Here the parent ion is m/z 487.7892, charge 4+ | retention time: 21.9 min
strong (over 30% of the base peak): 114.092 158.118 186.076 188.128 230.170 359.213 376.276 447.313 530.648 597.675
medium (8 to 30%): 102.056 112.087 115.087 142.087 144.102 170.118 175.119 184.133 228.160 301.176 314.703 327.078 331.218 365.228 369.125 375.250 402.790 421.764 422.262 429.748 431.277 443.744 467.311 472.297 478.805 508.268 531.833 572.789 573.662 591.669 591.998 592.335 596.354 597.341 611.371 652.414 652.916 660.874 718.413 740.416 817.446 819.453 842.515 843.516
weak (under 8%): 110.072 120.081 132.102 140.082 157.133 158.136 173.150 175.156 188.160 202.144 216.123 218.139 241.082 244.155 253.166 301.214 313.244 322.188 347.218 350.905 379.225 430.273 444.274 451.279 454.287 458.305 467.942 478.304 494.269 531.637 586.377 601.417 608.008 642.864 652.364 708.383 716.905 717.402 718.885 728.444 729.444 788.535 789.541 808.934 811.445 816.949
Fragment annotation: 376.276 y1, 447.313 y2, 402.790 y3^2+, 467.311 y4^2+, 531.833 y5^2+, 596.354 y6^2+, 660.874 y7^2+, 530.648 y9^3+, 359.213 b1, 472.297 b2, 314.703 b3^2+, 379.225 b4^2+, 443.744 b5^2+, 508.268 b6^2+, 572.789 b7^2+, 458.305 y4-18^2+, 652.364 y7-17^2+, 454.287 b2-18, 611.371 b3-17, 740.416 b4-17, 331.218 a1, 102.056 imm. E, 112.087 imm. R-17, 230.170 cleaved tag
Match: [+229.1629]-ELREEEEK[+229.1629]AK[+229.1629]
Certainty: high, 99%
Mods: a TMT 6/10/11-plex tag on the N-terminus, a TMT 6/10/11-plex tag on K8 and a TMT 6/10/11-plex tag on K10; Chemical formula: C76[13C]12H149N18[15N]3O27; Theoretical neutral mass: 1947.1245 Da; Mass error: +1.6 ppm; Cleavages seen: 9 of 9; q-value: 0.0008; Protein's organism: Mus musculus; Measured neutral mass: 1947.128 Da; Residues the ladder does not order: none

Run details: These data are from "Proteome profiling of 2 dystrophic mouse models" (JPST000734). This sample is of Mus musculus origin. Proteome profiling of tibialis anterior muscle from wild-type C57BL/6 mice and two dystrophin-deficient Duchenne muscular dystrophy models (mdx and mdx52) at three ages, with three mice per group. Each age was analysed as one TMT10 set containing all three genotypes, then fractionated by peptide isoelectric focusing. Protein cleavage by trypsin. Acquisition details: instrument Q Exactive, fragmentation HCD.